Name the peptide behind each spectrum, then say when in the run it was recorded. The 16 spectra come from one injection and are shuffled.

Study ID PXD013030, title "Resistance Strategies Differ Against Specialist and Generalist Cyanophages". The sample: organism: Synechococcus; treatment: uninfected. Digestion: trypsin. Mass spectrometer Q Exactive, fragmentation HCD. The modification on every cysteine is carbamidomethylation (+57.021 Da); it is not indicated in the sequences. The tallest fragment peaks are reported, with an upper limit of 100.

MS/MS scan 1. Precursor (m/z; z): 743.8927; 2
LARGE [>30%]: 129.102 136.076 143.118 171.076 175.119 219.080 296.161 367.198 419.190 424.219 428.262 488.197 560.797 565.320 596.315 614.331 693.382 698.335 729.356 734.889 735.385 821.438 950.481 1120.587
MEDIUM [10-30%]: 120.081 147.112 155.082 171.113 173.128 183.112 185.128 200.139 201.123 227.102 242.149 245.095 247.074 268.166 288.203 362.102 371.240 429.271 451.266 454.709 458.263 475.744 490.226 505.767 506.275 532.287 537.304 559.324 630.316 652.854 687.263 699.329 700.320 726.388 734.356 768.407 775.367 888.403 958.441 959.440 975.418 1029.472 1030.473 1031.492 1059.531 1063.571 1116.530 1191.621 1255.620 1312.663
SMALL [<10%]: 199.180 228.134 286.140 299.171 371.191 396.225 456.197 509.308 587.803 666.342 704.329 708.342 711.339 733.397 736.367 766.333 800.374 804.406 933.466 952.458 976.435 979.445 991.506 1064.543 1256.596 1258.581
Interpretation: (pyro)-QAIAGLEQQHGPVR
Est. probability: 99%
Fragment assignments: 424.219 b5+ | 596.315 y11++ | 428.262 y4+ | 175.119 y1+ | 950.481 y8+ | 735.385 precursor-NH3++ | 560.797 y10++ | 565.320 y5+ | 296.161 b3+ | 1120.587 y10+ | 734.889 precursor-H2O++ | 367.198 b4+ | 821.438 y7+ | 143.118 internal GL-CO | 693.382 y6+ | 537.304 b6+ | 371.240 y3+ | 1059.531 b10+ | 268.166 a3+ | 652.854 y12++ | 532.287 y9++ | 1063.571 y9+ | 1191.621 y11+ | 242.149 internal IAG | 171.113 internal GL | 475.744 y8++ | 155.082 a2+ | 185.128 internal AI | 1312.663 b13+ | 666.342 b7+ | 396.225 a5+ | 371.191 internal LEQ | 587.803 y11-NH3++ | 509.308 a6+ | 804.406 y7-NH3+
RT (min): 120.9

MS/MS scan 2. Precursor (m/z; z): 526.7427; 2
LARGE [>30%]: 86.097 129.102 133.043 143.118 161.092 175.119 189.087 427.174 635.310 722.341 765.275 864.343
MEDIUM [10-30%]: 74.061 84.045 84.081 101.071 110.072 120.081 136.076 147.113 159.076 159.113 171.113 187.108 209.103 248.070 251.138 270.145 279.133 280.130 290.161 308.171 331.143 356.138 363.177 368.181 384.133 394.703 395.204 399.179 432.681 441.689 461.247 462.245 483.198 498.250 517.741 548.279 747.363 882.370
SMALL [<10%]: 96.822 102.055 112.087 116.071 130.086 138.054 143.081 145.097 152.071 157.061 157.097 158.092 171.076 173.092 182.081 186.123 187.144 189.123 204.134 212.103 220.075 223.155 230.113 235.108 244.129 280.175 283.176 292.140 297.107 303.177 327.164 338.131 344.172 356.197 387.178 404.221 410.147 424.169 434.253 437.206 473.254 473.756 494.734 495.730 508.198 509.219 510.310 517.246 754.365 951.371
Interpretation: GLCSSSGTGAR
Est. probability: 99%
Fragment assignments: 133.043 imm C(cam) | 143.118 a2+ | 722.341 y8+ | 175.119 y1+ | 86.097 imm L/I | 635.310 y7+ | 74.061 imm T | 441.689 y9++ | 882.370 y9+ | 548.279 y6+ | 171.113 b2+ | 517.741 precursor-H2O++ | 461.247 y5+ | 432.681 y9-H2O++ | 331.143 b3+ | 230.113 internal TGA | 112.087 imm R-NH3 | 158.092 y1-NH3+ | 404.221 y4+ | 212.103 internal TGA-H2O | 303.177 y3+
RT (min): 44.7

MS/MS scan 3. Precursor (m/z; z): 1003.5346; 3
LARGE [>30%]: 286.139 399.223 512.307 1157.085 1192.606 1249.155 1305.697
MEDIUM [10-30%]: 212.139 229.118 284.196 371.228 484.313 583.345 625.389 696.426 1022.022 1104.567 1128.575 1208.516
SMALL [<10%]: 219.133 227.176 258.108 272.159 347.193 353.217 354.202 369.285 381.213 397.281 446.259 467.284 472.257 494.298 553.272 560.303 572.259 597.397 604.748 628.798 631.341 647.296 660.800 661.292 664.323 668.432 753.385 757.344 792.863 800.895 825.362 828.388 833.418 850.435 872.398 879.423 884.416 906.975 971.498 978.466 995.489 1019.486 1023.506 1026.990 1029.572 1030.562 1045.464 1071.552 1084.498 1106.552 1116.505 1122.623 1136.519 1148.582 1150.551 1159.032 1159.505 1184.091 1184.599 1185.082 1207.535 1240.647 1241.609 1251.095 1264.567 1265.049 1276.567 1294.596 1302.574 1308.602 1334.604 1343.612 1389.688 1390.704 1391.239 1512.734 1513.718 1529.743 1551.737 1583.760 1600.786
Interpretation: DLGLLLAGNVTELVAQEQDRELANVAEK
Est. probability: 99%
Fragment assignments: 1192.606 y22++ | 1157.085 y21++ | 1249.155 y23++ | 286.139 b3+ | 399.223 b4+ | 1305.697 y24++ | 512.307 b5+ | 1022.022 y18++ | 371.228 a4+ | 229.118 b2+ | 625.389 b6+ | 284.196 internal LGL | 1128.575 y20++ | 484.313 a5+ | 696.426 b7+ | 1184.599 y22-NH3++ isotope | 1071.552 y19++ | 1600.786 y14+ | 1029.572 y9+ | 397.281 internal LGLL | 347.193 y3+ | 560.303 y5+ | 494.298 b5-H2O+ | 597.397 a6+ | 800.895 y14++ | 1148.582 y21-NH3++ | 631.341 y6+ | 906.975 y16++ | 227.176 internal LL | 1240.647 y23-NH3++ | 381.213 b4-H2O+ | 668.432 a7+ | 446.259 y4+ | 971.498 y17++ | 258.108 internal QE | 1512.734 y13-NH3+ | 850.435 y15++ | 1529.743 y13+ | 1184.091 y22-NH3++ | 1583.760 y14-NH3+
RT (min): 227.4

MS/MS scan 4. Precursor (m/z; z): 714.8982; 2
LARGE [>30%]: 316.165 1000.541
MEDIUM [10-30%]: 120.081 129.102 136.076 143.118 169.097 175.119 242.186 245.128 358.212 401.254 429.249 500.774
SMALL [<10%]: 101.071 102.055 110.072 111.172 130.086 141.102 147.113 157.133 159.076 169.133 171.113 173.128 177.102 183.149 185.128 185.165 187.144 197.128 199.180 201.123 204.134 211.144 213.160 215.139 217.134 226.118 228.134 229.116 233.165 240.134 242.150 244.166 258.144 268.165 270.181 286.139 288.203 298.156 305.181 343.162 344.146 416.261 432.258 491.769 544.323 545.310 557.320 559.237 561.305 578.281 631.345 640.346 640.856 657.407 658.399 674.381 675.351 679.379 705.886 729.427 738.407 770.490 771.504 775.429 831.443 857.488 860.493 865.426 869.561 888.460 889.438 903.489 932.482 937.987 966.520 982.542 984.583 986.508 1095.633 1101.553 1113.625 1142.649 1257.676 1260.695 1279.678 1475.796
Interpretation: APFLPQTLEGLSR
Est. probability: 99%
Fragment assignments: 1000.541 y9+ | 316.165 b3+ | 143.118 internal GL-CO | 120.081 imm F | 429.249 b4+ | 169.097 b2+ | 401.254 a4+ | 500.774 y9++ | 358.212 y3-NH3+ | 245.128 internal PF | 175.119 y1+ | 141.102 a2+ | 1113.625 y10+ | 1260.695 y11+ | 775.429 y7+ | 217.134 internal PF-CO | 679.379 y12++ | 557.320 y10++ | 226.118 internal PQ | 171.113 internal GL | 258.144 internal GLS | 432.258 y4+ | 201.123 internal LS | 183.149 internal LP-CO | 101.071 imm Q | 197.128 internal TL-H2O | 102.055 imm E | 211.144 internal LP | 215.139 internal TL | 705.886 precursor-H2O++ | 674.381 y6+ | 903.489 y8+ | 173.128 internal LS-CO | 561.305 y5+ | 298.156 b3-H2O+ | 491.769 y9-H2O++ | 240.134 internal GLS-H2O | 187.144 internal TL-CO
RT (min): 180.3

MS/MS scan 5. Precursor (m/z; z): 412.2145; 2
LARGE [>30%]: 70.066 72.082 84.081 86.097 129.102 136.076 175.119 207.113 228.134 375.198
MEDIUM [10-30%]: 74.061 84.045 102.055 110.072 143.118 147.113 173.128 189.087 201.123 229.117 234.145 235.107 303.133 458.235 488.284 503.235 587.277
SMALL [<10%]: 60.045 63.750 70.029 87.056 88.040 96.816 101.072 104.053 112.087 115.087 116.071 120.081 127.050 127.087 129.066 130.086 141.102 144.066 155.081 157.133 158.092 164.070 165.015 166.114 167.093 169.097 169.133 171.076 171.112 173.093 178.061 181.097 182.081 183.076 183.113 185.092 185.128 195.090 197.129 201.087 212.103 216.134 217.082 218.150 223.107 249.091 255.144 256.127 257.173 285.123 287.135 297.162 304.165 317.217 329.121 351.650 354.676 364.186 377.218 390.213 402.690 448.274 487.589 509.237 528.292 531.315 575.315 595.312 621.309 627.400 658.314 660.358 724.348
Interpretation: VEM(ox)TLSK
Est. probability: 99%
Fragment assignments: 72.082 imm V | 86.097 imm L/I | 84.081 imm K-NH3 | 129.102 y1-H2O+ | 201.123 a2+ | 102.055 imm E | 84.045 imm E-H2O | 147.113 y1+ | 74.061 imm T | 229.117 b2+ | 234.145 y2+ | 130.086 y1-NH3+ | 60.045 imm S | 595.312 y5+ | 724.348 y6+ | 531.315 y5-CH4SO+ | 660.358 y6-CH4SO+ | 448.274 y4+ | 104.053 imm M | 216.134 y2-H2O+
RT (min): 45.4

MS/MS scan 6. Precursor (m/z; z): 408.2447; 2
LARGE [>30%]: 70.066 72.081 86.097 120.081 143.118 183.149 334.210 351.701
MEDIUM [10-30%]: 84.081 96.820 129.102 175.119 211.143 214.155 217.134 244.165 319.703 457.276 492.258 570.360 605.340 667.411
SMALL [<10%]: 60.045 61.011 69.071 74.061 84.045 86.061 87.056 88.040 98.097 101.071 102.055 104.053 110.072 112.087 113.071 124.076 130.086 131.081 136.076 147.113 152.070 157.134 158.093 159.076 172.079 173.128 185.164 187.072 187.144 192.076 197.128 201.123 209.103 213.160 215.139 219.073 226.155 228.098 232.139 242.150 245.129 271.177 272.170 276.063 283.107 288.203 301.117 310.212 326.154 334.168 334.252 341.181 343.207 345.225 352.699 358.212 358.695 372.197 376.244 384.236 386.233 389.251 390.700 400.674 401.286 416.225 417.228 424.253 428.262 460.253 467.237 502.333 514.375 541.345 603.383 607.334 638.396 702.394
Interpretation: IPLM(ox)IGR
Est. probability: 99%
Fragment assignments: 86.097 imm L/I | 70.066 imm P | 351.701 y6++ | 183.149 a2+ | 211.143 b2+ | 319.703 y6-CH4SO++ | 175.119 y1+ | 605.340 y5+ | 492.258 y4+ | 345.225 y3+ | 702.394 y6+ | 428.262 y4-CH4SO+ | 638.396 y6-CH4SO+ | 104.053 imm M | 541.345 y5-CH4SO+ | 158.093 y1-NH3+ | 112.087 imm R-NH3 | 232.139 y2+ | 376.244 precursor-CH4SO++
RT (min): 100.1

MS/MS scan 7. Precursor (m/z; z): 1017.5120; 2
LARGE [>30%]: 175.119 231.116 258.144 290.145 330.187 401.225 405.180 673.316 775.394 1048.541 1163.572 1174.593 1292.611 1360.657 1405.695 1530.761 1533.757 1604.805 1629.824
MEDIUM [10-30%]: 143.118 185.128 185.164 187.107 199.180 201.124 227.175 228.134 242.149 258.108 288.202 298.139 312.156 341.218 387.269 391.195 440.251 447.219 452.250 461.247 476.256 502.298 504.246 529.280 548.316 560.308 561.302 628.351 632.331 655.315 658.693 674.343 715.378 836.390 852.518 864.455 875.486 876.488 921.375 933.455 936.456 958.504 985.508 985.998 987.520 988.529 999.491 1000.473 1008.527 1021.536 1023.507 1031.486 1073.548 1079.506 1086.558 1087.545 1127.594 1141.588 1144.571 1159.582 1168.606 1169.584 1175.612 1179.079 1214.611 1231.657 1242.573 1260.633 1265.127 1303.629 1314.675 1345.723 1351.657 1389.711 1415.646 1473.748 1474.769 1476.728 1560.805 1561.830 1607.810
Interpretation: SGLM(ox)VGLGETDDEVIDVLR
Est. probability: 90%
Fragment assignments: 175.119 y1+ | 1360.657 y12+ | 1530.761 y14+ | 405.180 b4+ | 1174.593 y10+ | 1629.824 y15+ | 258.144 b3+ | 1473.748 y13+ | 228.134 internal GLG | 1303.629 y11+ | 674.343 b7+ | 502.298 y4+ | 985.508 precursor-CH4SO++ | 476.256 a5+ | 1073.548 y9+ | 504.246 b5+ | 440.251 b5-CH4SO+ | 387.269 y3+ | 288.202 y2+
Probable second peptide in the scan: VMVVAGALEDPFATAGLSER, 2+, precursor 1017.02. Ions: 231.116 b2+ | 391.195 y3+ | 628.351 b7+ | 632.331 y6+ | 1048.541 y10+ | 1163.572 y11+ | 1292.611 y12+ | 1405.695 y13+ | 1476.728 y14+ | 1533.757 y15+
RT (min): 202.7

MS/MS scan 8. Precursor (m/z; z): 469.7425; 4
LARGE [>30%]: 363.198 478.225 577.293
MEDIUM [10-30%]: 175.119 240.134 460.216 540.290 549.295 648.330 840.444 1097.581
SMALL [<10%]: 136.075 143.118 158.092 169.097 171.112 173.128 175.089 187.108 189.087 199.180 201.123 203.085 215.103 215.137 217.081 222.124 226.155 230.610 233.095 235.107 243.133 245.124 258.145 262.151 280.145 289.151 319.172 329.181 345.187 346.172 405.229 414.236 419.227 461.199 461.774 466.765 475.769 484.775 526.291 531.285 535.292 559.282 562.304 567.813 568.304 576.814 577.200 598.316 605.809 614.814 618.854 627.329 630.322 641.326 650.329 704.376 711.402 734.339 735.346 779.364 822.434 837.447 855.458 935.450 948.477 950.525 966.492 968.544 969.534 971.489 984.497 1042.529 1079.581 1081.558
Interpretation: EKPKGDSLLEMAVDTSR
Est. probability: 99%
Fragment assignments: 478.225 y4+ | 577.293 y5+ | 363.198 y3+ | 549.295 b10++ | 648.330 y6+ | 240.134 b2-H2O+ | 540.290 b10-H2O++ | 1097.581 b10+ | 175.119 y1+ | 460.216 y4-H2O+ | 262.151 y2+ | 475.769 b9-H2O++ | 143.118 internal AV-CO | 855.458 b8+ | 614.814 b11++ | 243.133 internal LE | 968.544 b9+ | 559.282 y5-H2O+ | 837.447 b8-H2O+ | 245.124 y2-NH3+ | 484.775 b9++ | 598.316 internal PKGDSL | 215.103 internal VD | 650.329 b12++ | 605.809 b11-H2O++ | 419.227 b8-H2O++ | 1079.581 b10-H2O+ | 461.199 y4-NH3+ | 289.151 y5++ | 779.364 y7+ | 258.145 b2+ | 950.525 b9-H2O+ | 201.123 internal SL | 171.112 internal AV | 158.092 y1-NH3+ | 319.172 b6-H2O++ | 173.128 internal SL-CO | 189.087 internal TS | 226.155 internal KP | 641.326 b12-H2O++ | 187.108 internal VD-CO | 630.322 y6-H2O+ | 345.187 y3-H2O+ | 230.610 y4-H2O++ | 280.145 y5-H2O++ | 203.085 internal MA | 175.089 internal MA-CO | 346.172 y3-NH3+ | 169.097 b3-H2O++ | 215.137 internal LE-CO | 217.081 internal DT
RT (min): 141.9

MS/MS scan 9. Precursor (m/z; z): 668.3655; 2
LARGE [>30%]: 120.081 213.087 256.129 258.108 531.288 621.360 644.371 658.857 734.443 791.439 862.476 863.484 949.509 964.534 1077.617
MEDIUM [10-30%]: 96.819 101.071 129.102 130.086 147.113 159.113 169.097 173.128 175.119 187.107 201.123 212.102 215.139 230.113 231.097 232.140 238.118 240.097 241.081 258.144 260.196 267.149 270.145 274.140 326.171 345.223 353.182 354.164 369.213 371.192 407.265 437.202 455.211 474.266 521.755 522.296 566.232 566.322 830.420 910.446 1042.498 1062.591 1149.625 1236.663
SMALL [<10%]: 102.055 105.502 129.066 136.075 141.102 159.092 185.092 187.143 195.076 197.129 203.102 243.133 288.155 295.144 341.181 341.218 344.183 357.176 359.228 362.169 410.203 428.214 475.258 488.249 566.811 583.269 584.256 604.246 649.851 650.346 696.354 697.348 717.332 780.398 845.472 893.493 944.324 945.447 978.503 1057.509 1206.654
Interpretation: VSSLSAFLGEIGR
Est. probability: 99%
Fragment assignments: 949.509 y9+ | 531.288 y5+ | 791.439 y7+ | 120.081 imm F | 256.129 b3-H2O+ | 644.371 y6+ | 1149.625 y11+ | 187.107 b2+ | 169.097 b2-H2O+ | 1062.591 y10+ | 345.223 y3+ | 159.113 a2+ | 175.119 y1+ | 474.266 y4+ | 274.140 b3+ | 232.140 y2+ | 1236.663 y12+ | 270.145 internal SSL-H2O | 369.213 b4-H2O+ | 357.176 internal GEIG | 288.155 internal SSL | 102.055 imm E | 475.258 y9++
Probable second peptide in the scan: QELTEIVDFLK, 2+, precursor 667.86. Ions: 147.113 y1+ | 258.108 b2+ | 260.196 y2+ | 371.192 b3+ | 407.265 y3+ | 621.360 y5+ | 734.443 y6+ | 863.484 y7+ | 964.534 y8+ | 1077.617 y9+ | 1206.654 y10+
RT (min): 212.1

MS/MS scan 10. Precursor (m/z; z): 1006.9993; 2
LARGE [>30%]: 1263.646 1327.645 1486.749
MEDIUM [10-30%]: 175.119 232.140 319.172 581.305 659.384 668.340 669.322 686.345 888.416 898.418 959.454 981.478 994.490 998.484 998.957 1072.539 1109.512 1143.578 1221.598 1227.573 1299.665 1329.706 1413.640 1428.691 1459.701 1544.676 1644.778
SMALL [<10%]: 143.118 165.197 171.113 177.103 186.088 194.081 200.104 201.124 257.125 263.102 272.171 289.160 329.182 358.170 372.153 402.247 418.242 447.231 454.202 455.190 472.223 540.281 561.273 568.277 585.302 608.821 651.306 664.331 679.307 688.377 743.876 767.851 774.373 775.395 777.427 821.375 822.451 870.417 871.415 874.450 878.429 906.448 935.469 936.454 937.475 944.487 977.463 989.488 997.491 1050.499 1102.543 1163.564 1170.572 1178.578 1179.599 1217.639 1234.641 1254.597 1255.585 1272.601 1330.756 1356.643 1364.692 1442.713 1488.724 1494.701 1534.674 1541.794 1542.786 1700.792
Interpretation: AGQTNLTPQFM(ox)QVYVSGR
Est. probability: 99%
Fragment assignments: 1327.645 y11+ | 1263.646 y11-CH4SO+ | 1428.691 y12+ | 319.172 y3+ | 669.322 b7-NH3+ | 686.345 b7+ | 581.305 y5+ | 175.119 y1+ | 232.140 y2+ | 998.484 precursor-NH3++ | 668.340 b7-H2O+ | 664.331 y11++ | 1364.692 y12-CH4SO+ | 585.302 b6+ | 568.277 b6-NH3+ | 329.182 internal TNL | 418.242 y4+ | 358.170 b4+ | 1102.543 y9+ | 1542.786 y13+ isotope | 455.190 b5-NH3+ | 257.125 b3+ | 1541.794 y13+ | 454.202 b5-H2O+ | 870.417 y15-NH3++ | 472.223 b5+
Probable second peptide in the scan: NAEGVMGEGYTMTIGGSQGR, 2+, precursor 1007.95. Ions: 186.088 b2+ | 372.153 b4+ | 447.231 y4+ | 561.273 y6+ | 906.448 y9+ | 1227.573 y12+ | 1413.640 y14+ | 1544.676 y15+
RT (min): 143.8

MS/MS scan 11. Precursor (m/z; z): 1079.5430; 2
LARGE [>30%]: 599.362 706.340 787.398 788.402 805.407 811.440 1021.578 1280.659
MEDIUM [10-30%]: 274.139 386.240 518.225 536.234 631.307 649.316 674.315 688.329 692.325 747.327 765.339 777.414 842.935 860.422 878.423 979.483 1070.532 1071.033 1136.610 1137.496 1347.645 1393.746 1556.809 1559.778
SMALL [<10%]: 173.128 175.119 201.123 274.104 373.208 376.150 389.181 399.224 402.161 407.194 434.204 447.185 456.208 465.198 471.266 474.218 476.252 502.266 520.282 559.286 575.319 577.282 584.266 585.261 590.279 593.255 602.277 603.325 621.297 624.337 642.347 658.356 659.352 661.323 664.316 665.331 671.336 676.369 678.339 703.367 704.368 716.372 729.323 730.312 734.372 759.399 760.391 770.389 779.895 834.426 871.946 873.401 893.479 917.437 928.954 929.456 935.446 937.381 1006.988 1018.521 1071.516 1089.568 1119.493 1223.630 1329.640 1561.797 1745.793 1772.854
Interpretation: SLTGDQYLGSDPLPDGRPAAK
Est. probability: 99%
Fragment assignments: 1021.578 y10+ | 811.440 y8+ | 1280.659 y13+ | 599.362 y6+ | 1137.496 b11+ | 1393.746 y14+ | 1071.033 precursor-NH3++ | 765.339 b7+ | 979.483 y19++ | 747.327 b7-H2O+ | 842.935 y16++ | 1070.532 precursor-H2O++ | 860.422 b8-H2O+ | 878.423 b8+ | 386.240 y4+ | 1556.809 y15+ | 1136.610 y11+ | 1347.645 b13+ | 1223.630 y12+ | 834.426 y16-NH3++ | 929.456 y18++ isotope | 584.266 b6-H2O+ | 1119.493 b11-H2O+ | 602.277 b6+ | 1772.854 b17+ | 928.954 y18++ | 173.128 a2+ | 201.123 b2+ | 402.161 internal TGDQ | 474.218 b5+ | 456.208 b5-H2O+ | 917.437 b9-H2O+ | 935.446 b9+ | 1329.640 b13-H2O+ | 770.389 y15-NH3++ | 274.104 internal TGD
RT (min): 131.2

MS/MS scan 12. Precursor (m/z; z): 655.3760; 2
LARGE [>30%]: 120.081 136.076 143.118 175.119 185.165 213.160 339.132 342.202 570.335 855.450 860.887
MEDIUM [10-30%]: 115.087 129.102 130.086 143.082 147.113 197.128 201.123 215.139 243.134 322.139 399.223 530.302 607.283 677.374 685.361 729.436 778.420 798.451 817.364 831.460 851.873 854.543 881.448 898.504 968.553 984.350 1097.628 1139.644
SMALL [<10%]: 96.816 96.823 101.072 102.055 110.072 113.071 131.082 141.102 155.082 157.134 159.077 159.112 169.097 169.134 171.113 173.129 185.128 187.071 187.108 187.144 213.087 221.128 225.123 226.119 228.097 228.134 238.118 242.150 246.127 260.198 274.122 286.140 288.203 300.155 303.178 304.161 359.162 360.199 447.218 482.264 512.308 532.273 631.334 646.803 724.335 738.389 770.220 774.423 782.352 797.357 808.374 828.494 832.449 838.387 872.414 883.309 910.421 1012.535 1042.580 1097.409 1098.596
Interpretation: VLELGLDPANLR
Est. probability: 99%
Fragment assignments: 570.335 y5+ | 213.160 b2+ | 185.165 a2+ | 342.202 b3+ | 175.119 y1+ | 968.553 y9+ | 685.361 y6+ | 798.451 y7+ | 399.223 internal LGLD | 102.055 imm E | 300.155 internal ELG | 288.203 y2+ | 512.308 b5+ | 286.140 internal GLD
RT (min): 170.6

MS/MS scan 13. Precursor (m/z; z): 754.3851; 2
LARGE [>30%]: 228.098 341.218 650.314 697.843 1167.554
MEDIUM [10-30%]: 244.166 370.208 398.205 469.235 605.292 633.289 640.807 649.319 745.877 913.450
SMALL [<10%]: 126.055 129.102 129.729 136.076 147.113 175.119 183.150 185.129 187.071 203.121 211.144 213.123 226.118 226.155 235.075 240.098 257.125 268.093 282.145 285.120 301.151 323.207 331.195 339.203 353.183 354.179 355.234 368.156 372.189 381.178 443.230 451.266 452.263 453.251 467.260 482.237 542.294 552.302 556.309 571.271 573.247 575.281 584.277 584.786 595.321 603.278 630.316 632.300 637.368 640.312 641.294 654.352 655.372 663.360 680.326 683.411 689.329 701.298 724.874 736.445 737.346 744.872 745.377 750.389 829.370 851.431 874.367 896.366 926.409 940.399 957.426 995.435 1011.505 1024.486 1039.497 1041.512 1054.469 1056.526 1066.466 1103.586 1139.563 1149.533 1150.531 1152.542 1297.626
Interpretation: LPQQQYSGHQPPK
Est. probability: 99%
Fragment assignments: 341.218 y3+ | 697.843 y12++ | 1167.554 b10+ | 913.450 y8+ | 745.877 precursor-NH3++ | 244.166 y2+ | 640.807 y11-NH3++ | 649.319 y11++ | 575.281 b10-H2O++ | 584.277 b10++ | 745.377 precursor-H2O++ | 1039.497 b9+ | 750.389 y7+ | 129.102 y1-H2O+ | 226.118 internal PQ | 1041.512 y9+ | 183.150 a2+ | 323.207 y3-H2O+ | 640.312 y11-H2O++ | 467.260 b4+ | 1297.626 y11+ | 354.179 internal PQQ | 689.329 y12-NH3++ | 211.144 b2+ | 595.321 b5+ | 1150.531 b10-NH3+ | 147.113 y1+ | 663.360 y6+ | 1152.542 y10-NH3+ | 339.203 b3+ | 257.125 internal QQ | 1024.486 y9-NH3+ | 451.266 y4-H2O+ | 1011.505 a9+ | 226.155 y2-H2O+ | 482.237 internal PQQQ | 136.076 imm Y | 1139.563 a10+ | 1149.533 b10-H2O+
RT (min): 57.6

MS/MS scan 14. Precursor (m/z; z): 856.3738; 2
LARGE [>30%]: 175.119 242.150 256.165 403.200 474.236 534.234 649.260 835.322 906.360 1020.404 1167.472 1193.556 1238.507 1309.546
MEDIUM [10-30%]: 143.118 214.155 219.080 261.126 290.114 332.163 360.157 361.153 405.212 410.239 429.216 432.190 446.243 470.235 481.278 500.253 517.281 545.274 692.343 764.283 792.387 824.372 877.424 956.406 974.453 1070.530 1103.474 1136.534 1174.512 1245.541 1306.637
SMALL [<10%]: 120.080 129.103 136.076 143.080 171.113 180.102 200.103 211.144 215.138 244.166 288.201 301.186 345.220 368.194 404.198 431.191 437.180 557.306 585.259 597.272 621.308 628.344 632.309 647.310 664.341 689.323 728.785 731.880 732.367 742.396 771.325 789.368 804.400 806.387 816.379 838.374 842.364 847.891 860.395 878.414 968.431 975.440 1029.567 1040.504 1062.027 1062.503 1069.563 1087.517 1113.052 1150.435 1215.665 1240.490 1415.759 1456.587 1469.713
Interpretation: AALM(ox)AAFNAADDPM(ox)DR
Est. probability: 99%
Fragment assignments: 534.234 y4+ | 1167.472 y10+ | 1020.404 y9+ | 835.322 y7+ | 906.360 y8+ | 1238.507 y11+ | 1309.546 y12+ | 403.200 b4+ | 175.119 y1+ | 256.165 b3+ | 474.236 b5+ | 649.260 y5+ | 545.274 b6+ | 481.278 b6-CH4SO+ | 764.283 y6+ | 470.235 y4-CH4SO+ | 1103.474 y10-CH4SO+ | 219.080 internal M(ox)A | 332.163 internal ALM(ox) | 956.406 y9-CH4SO+ | 290.114 internal M(ox)AA | 261.126 internal LM(ox) | 410.239 b5-CH4SO+ | 1174.512 y11-CH4SO+ | 824.372 precursor-CH4SO++ | 692.343 b7+ | 446.243 a5+ | 1245.541 y12-CH4SO+ | 517.281 a6+ | 877.424 b9+ | 842.364 y8-CH4SO+ | 771.325 y7-CH4SO+ | 628.344 b7-CH4SO+ | 585.259 y5-CH4SO+ | 806.387 b8+ | 1456.587 y13+ | 860.395 b9-NH3+ | 1150.435 y10-NH3+ | 120.080 imm F | 143.080 b2+ | 437.180 y3+
RT (min): 126.9

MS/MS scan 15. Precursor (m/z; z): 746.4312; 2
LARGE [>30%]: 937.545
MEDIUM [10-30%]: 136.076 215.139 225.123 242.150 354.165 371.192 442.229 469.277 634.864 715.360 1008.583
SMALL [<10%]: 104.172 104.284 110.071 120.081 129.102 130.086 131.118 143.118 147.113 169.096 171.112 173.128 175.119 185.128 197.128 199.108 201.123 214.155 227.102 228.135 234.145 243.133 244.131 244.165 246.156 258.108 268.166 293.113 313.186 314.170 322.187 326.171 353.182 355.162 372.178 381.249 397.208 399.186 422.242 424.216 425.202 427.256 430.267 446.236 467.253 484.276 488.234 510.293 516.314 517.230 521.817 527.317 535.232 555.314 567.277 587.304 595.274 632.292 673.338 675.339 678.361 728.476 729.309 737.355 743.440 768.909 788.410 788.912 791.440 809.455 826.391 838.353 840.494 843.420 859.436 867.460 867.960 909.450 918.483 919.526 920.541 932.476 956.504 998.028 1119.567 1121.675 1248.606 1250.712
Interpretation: LQELAPPGAVQQLK
Est. probability: 99%
Fragment assignments: 937.545 y9+ | 242.150 b2+ | 371.192 b3+ | 1008.583 y10+ | 442.229 internal QELA | 354.165 b3-NH3+ | 469.277 y9++ | 215.139 internal EL-CO | 225.123 b2-NH3+ | 258.108 internal QE | 555.314 b5+ | 1250.712 y12+ | 840.494 y8+ | 243.133 internal EL | 484.276 b4+ | 314.170 internal ELA | 129.102 y1-H2O+ | 214.155 a2+ | 527.317 a5+ | 147.113 y1+ | 1121.675 y11+ | 743.440 y7+ | 185.128 internal LA | 353.182 b3-H2O+ | 143.118 internal AV-CO | 228.135 internal VQ | 169.096 internal AP | 516.314 y4+ | 171.112 internal AV | 130.086 y1-NH3+ | 467.253 b4-NH3+ | 422.242 internal PPGAV
RT (min): 131.5

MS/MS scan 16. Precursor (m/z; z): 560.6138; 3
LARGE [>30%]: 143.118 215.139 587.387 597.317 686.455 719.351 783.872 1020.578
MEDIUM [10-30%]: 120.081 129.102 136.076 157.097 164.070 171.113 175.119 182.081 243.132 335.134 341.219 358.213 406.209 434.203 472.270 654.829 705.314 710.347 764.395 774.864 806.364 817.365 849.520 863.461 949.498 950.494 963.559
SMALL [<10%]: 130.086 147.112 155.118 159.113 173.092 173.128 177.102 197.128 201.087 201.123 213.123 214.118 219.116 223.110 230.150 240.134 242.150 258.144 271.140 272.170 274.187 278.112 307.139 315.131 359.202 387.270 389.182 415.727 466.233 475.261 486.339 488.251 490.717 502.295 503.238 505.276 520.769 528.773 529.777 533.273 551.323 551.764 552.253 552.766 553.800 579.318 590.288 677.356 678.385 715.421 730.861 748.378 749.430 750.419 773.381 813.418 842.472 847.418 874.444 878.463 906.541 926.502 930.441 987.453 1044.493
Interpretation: IEEDSYLDSLRPSR
Est. probability: 99%
Fragment assignments: 719.351 y12++ | 783.872 y13++ | 215.139 a2+ | 597.317 y10++ | 654.829 y11++ | 243.132 b2+ | 136.076 imm Y | 175.119 y1+ | 358.213 y6++ | 710.347 y12-H2O++ | 774.864 y13-H2O++ | 472.270 y8++ | 359.202 y3+ | 553.800 y9++ | 415.727 y7++ | 813.418 y7-NH3+ | 926.502 y8-NH3+ | 715.421 y6+
RT (min): 132.7